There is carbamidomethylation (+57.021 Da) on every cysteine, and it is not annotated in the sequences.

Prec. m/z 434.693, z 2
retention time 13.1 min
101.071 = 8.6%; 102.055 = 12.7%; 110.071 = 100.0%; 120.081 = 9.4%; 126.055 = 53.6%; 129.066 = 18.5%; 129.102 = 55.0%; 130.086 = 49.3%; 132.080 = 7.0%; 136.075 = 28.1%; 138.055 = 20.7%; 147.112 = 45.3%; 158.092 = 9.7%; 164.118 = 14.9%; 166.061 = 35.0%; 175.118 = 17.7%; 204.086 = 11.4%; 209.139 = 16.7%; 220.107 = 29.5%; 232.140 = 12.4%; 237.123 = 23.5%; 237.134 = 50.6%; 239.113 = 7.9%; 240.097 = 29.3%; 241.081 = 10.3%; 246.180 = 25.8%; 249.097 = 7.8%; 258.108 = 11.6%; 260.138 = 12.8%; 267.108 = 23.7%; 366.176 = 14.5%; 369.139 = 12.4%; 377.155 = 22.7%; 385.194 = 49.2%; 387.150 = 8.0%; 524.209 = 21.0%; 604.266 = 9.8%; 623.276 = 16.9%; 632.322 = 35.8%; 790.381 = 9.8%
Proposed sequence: TYQEDGR
Match confidence: 0.90
Modified residues: none
Chemical formula: C35H53N11O15
Cleavages seen: 3 of 6
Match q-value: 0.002
Residues the ladder does not order: T1-Y2, Q3-D5
Fragment ions:
101.071 = 8.6% (immonium Q); 102.055 = 12.7% (immonium E); 110.071 = 100.0% (unknown); 120.081 = 9.4% (unknown); 126.055 = 53.6% (unknown); 129.066 = 18.5% (unknown); 129.102 = 55.0% (unknown); 130.086 = 49.3% (unknown); 132.080 = 7.0% (unknown); 136.075 = 28.1% (immonium Y); 138.055 = 20.7% (unknown); 147.112 = 45.3% (unknown); 158.092 = 9.7% (y1-NH3); 164.118 = 14.9% (unknown); 166.061 = 35.0% (unknown); 175.118 = 17.7% (y1); 204.086 = 11.4% (unknown); 209.139 = 16.7% (unknown); 220.107 = 29.5% (unknown); 232.140 = 12.4% (y2); 237.123 = 23.5% (a2); 237.134 = 50.6% (unknown); 239.113 = 7.9% (unknown); 240.097 = 29.3% (unknown); 241.081 = 10.3% (unknown); 246.180 = 25.8% (unknown); 249.097 = 7.8% (unknown); 258.108 = 11.6% (unknown); 260.138 = 12.8% (unknown); 267.108 = 23.7% (unknown); 366.176 = 14.5% (unknown); 369.139 = 12.4% (unknown); 377.155 = 22.7% (unknown); 385.194 = 49.2% (unknown); 387.150 = 8.0% (unknown); 524.209 = 21.0% (unknown); 604.266 = 9.8% (y5); 623.276 = 16.9% (unknown); 632.322 = 35.8% (unknown); 790.381 = 9.8% (unknown)

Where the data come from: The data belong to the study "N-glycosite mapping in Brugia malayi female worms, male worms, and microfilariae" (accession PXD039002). The sample was prepared from Brugia malayi. The sample: material: microfilariae; time: microfilariae; treatment: PNGase F deglycosylation in 18O water; extract: total tryptic peptides (no enrichment). Digestion enzyme: trypsin. MS2 spectra: HCD, acquired on Q Exactive.